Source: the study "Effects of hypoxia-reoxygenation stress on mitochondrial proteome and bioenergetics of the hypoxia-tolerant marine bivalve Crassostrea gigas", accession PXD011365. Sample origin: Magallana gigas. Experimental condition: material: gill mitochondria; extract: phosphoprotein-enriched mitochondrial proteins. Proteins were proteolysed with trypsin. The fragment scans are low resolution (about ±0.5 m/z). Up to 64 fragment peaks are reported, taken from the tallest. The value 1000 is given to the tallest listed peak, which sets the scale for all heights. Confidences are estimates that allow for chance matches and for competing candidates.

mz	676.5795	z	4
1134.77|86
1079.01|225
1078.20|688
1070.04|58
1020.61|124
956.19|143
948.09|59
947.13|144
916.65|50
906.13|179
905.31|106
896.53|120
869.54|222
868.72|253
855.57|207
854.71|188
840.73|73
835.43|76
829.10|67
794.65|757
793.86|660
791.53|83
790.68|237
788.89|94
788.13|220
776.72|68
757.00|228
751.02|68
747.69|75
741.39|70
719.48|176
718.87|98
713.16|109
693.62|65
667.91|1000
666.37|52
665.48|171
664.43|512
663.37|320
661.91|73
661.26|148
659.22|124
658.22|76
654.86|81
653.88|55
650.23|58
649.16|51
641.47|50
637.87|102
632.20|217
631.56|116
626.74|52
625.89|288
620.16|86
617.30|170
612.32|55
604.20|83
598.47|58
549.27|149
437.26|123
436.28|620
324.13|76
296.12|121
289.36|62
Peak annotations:
1078.20  b18 2+
436.28  y3
664.43  y5
790.68  y13 2+ or b13 2+
757.00  b19 3+
665.48  y5 iso1
549.27  y4
947.13  b16-H2O 2+
956.19  b16 2+
1020.61  y17 2+ or b17 2+
437.26  y3 iso1
296.12  a2
896.53  b15-H2O 2+
637.87  b16 3+
1134.77  b19 2+
604.20  b15 3+
324.13  b2
289.36  y2
Leading candidate: C[Carbamidomethyl]YPDKVDFVDKVLETTEDIFNR
Chance of being right: 0.99
Lower-ranked matches: none close
PTMs: carbamidomethylation on C1
Molecular formula: C120H183N29O40S
Calculated mass: 2702.2898 Da
Explained intensity: 34%
Backbone bonds with an ion: 7 of 21
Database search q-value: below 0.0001